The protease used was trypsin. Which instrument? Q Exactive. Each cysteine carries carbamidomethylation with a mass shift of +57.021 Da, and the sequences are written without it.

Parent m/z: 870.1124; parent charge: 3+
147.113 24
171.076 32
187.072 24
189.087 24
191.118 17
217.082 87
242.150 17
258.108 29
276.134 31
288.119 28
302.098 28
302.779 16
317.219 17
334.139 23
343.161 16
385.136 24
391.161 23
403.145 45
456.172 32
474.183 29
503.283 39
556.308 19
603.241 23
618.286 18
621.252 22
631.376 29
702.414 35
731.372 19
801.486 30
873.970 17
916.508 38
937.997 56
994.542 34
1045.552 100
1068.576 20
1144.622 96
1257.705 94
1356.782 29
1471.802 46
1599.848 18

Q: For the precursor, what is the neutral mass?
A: 2607.315 Da, obtained as 3 × (m/z − 1.00728).

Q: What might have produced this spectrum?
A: TDADAFLGAFQDVLVEN[Deamidated]VAKGEAVK (99%)

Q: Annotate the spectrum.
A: 147.113 -> y1, 187.072 -> internal DA, 189.087 -> a2, 217.082 -> b2, 242.150 -> internal LGA, 258.108 -> internal ADA, 276.134 -> internal FQ, 288.119 -> b3, 302.098 -> internal DAD, 317.219 -> y3, 334.139 -> internal DAF, 343.161 -> internal QDV, 385.136 -> b4-18, 391.161 -> internal FQD, 403.145 -> b4, 456.172 -> b5-18, 474.183 -> b5, 503.283 -> y5, 603.241 -> b6-18, 621.252 -> b6, 631.376 -> y6, 702.414 -> y7, 801.486 -> y8, 873.970 -> y16(2+), 916.508 -> y9, 937.997 -> y18(2+), 994.542 -> y19(2+), 1045.552 -> y10, 1144.622 -> y11, 1257.705 -> y12, 1356.782 -> y13, 1471.802 -> y14, 1599.848 -> y15

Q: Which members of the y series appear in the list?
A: y1, y3, y5, y6, y7, y8, y9, y10, y11, y12, y13, y14, y15, y16, y18 and y19.

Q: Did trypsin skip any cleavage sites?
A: 1, after K20.

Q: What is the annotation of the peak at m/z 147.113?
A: The ion at m/z 147.113 is y1, corresponding to the last residue (K), charge 1+.